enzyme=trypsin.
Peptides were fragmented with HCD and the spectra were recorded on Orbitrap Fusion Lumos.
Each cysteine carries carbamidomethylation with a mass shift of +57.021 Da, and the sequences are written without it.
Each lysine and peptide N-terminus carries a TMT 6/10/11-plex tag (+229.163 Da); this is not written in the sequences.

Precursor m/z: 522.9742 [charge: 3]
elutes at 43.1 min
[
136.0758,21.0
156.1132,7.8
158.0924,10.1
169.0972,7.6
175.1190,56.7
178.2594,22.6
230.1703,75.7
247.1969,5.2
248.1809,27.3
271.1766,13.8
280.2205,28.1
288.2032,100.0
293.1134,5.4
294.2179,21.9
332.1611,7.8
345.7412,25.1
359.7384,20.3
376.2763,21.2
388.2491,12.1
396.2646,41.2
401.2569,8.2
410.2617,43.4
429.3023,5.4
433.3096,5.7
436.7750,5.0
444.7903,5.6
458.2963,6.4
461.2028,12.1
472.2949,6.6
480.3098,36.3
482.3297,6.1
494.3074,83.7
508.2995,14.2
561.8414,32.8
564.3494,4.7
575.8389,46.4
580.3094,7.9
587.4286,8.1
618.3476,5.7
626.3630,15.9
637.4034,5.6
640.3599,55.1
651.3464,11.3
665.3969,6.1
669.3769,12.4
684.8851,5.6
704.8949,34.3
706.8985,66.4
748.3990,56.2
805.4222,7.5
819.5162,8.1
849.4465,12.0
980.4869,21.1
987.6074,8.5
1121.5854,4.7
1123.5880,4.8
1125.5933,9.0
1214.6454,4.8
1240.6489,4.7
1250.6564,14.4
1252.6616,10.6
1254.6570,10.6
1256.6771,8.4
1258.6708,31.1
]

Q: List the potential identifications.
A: KMTPAYEIR
Estimated confidence: confident
Lower-ranked matches: none

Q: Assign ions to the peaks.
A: 175.1190 (y1 +R); 288.2032 (y2 +I); 580.3094 (y4 +YE); 651.3464 (y5 +A); 748.3990 (y6 +P); 849.4465 (y7 +T); 980.4869 (y8 +M); 587.4286 (b1 +K); 294.2179 (b1²⁺); 359.7384 (b2²⁺ +M); 819.5162 (b3 +T); 410.2617 (b3²⁺); 987.6074 (b5 +PA); 494.3074 (b5²⁺); 575.8389 (b6²⁺ +Y); 640.3599 (b7²⁺ +E); 158.0924 (y1-NH3); 271.1766 (y2-NH3); 401.2569 (b3-H2O²⁺); 169.0972 (int. PA); 293.1134 (int. YE); 332.1611 (int. PAY); 461.2028 (int. PAYE); 136.0758 (immonium Y); 230.1703 (cleaved tag)

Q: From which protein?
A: ATP-dependent RNA helicase A (Dhx9, A0A9J7G2T1), residues 16 to 24; number of other genes with the same peptide: 1.

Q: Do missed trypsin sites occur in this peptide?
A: 1, located after K1.

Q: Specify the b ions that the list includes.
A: b1, b2, b3, b5, b6 and b7.

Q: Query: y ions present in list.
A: y1, y2, y4, y5, y6, y7 and y8.